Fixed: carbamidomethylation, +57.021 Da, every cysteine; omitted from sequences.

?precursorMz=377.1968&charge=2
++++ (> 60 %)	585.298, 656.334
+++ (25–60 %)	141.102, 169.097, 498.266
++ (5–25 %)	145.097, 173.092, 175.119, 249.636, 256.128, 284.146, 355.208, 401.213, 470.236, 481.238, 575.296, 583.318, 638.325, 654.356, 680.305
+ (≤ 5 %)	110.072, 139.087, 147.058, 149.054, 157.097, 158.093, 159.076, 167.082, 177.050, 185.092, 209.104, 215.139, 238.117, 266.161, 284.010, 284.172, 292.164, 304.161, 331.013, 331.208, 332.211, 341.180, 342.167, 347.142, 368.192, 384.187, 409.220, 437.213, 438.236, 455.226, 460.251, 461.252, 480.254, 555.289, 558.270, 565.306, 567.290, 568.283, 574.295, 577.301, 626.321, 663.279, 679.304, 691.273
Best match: PASPPER
Estimated probability: 0.99
Precursor error: -3.5 ppm
Protein: Ephexin-1 (NGEF, Q8N5V2)
Position in protein: 227-233
Species: Homo sapiens
Neutral mass: 752.379 Da
Peak annotations: 175.119: y1+; 304.161: y2+; 401.213: y3+; 498.266: y4+; 249.636: y4++; 585.298: y5+; 656.334: y6+; 169.097: b2+; 256.128: b3+; 158.093: y1-NH3+; 384.187: y3-NH3+; 480.254: y4-H2O+; 481.238: y4-NH3+; 567.290: y5-H2O+; 284.146: y5-H2O++; 638.325: y6-H2O+; 238.117: b3-H2O+; 141.102: a2+; 368.192: parent-H2O++; 157.097: internal SP-CO; 159.076: internal AS; 167.082: internal SP-H2O; 185.092: internal SP

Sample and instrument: Biological source: Homo sapiens. Spectra were acquired by HCD fragmentation.